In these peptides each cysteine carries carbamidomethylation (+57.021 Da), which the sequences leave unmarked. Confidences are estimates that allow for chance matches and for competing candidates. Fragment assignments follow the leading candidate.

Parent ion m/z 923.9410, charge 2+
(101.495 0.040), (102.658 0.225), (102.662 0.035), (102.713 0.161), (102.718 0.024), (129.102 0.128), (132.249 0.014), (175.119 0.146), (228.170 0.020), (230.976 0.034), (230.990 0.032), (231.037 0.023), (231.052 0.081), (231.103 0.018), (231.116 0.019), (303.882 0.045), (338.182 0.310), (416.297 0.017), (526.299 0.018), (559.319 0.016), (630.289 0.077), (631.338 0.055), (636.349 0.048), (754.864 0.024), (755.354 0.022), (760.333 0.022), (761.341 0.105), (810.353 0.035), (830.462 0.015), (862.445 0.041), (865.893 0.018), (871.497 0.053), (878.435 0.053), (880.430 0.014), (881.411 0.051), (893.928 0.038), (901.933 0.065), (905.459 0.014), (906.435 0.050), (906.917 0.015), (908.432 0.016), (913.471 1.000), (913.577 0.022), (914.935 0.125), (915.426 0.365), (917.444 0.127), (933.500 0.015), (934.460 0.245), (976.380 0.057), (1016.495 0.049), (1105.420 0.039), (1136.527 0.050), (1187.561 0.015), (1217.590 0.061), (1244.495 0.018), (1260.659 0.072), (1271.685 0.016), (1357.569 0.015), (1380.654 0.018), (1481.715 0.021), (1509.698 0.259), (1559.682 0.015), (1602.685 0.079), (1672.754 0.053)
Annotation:
175.12  y1
338.18  y2
630.29  y4
976.38  y7
1105.42  y8
810.35  y13++
228.17  b2
871.50  b8
1217.59  b11
1380.65  b12
1509.70  b13
755.35  b13++
1672.75  b14
1244.50  y9-NH3
1357.57  y10-NH3
1602.69  y13-NH3
865.89  y14-NH3++
914.94  precursor-H2O++
915.43  precursor-NH3++
Peptide call: VKSTGLREGCEYEYR
Assignment confidence: 98%
Modified residues: only the fixed ones
Precursor mass error: -0.3 ppm
Explained intensity: 36%
Bonds covered: 7 of 14
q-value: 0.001
Protein: Titin (TTN, Q8WZ42)
Protein positions: 26969-26983
Stretches of unproven order: V1-K2, S3-R7, G9-E11

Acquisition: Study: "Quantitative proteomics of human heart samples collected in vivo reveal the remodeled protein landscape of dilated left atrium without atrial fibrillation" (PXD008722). Species sampled: Homo sapiens. The protein sample was treated with trypsin for digestion. Spectra were acquired by HCD fragmentation; the instrument was Q Exactive.